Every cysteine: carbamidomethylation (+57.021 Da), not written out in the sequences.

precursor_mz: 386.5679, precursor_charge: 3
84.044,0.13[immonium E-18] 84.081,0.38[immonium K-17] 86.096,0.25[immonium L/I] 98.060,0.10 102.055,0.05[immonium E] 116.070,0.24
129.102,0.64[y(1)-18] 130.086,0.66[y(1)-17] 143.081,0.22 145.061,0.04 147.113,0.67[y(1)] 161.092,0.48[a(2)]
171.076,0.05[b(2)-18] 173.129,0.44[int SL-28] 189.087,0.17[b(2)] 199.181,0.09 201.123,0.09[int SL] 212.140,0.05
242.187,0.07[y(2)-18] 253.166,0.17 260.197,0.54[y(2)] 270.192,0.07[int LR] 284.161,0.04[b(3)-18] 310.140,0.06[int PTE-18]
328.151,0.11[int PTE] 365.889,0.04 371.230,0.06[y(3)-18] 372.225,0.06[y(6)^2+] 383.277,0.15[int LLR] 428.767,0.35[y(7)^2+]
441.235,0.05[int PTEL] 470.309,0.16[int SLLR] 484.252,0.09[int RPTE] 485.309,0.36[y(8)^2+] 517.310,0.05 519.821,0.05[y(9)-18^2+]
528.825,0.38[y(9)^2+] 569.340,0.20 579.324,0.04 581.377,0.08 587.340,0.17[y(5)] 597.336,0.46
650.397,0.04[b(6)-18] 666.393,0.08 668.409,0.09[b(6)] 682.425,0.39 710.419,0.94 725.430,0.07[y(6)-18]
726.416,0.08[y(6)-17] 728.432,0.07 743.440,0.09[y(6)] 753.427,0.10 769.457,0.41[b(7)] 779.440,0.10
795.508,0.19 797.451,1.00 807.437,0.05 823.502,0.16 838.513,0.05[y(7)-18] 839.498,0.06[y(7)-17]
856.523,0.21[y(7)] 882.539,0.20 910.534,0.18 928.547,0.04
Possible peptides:
* TSLLRPTELK [secure]
PTMs: none | Formula: C51H92N14O16 | Calculated mass: 1156.6816 Da | Mass error: +0.3 ppm | Intensity explained: 60% | Cleavages seen: 9 of 9 | Order not fixed by the main ion series: none

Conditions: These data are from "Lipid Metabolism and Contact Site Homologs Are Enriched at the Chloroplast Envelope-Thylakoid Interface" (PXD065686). Source species: Lathyrus oleraceus. The study asks how lipids move from the chloroplast envelope to the thylakoid membrane, testing for direct membrane contacts. Pea chloroplast membranes were split into inner envelope and thylakoid fractions and then separated on continuous sucrose gradients. Serial gradient fractions were profiled by proteomics to find proteins enriched in an intermediate-density membrane population. Sample details: material: chloroplast membrane fraction; extract: sucrose gradient membrane fraction, in-gel tryptic digest. Enzyme used for proteolysis: trypsin. Analysis was carried out on Orbitrap Eclipse.